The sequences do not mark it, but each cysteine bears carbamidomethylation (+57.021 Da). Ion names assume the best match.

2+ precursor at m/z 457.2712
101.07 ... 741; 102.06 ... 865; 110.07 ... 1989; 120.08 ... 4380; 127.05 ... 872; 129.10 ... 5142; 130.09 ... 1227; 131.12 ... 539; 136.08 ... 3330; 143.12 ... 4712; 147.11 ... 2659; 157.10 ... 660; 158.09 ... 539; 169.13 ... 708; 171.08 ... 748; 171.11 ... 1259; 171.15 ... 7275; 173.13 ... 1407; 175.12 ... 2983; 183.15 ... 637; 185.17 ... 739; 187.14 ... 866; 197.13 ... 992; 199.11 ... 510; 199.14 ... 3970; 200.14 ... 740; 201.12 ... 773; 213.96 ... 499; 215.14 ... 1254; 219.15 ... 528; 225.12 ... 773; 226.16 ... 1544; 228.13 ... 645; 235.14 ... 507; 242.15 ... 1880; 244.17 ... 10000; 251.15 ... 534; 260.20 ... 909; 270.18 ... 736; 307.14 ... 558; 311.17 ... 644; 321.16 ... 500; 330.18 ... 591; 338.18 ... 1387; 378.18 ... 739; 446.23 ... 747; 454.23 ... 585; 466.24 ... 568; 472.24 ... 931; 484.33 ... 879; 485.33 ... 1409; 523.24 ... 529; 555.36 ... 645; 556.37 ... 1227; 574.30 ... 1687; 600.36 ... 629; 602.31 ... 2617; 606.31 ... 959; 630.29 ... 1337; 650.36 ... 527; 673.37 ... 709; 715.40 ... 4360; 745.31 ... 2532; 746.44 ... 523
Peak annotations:
- 129.10: y1-H2O
- 130.09: y1-NH3
- 147.11: y1
- 171.15: a2
- 199.14: b2
- 226.16: y2-H2O
- 244.17: y2
- 270.18: internal VLG
- 446.23: y4
- 602.31: y6
- 715.40: y7
Suggested sequence: VVLGVSDPK
Confidence: confident, 99%
Not ruled out: none
Modifications: none | Elemental formula: C41H72N10O13 | Precursor error: -0.2 ppm | Intensity explained: 41% | Cleavages seen: 5 of 8 | Measured neutral mass: 912.528 Da | Residues the ladder does not order: G4-V5, S6-D7

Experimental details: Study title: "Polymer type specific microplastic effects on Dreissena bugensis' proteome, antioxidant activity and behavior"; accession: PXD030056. The analysed material came from Dreissena rostriformis bugensis. The sample: material: digestive gland. Proteins were subjected to digestion with trypsin. The experiment used Q Exactive HF-X as its mass spectrometer.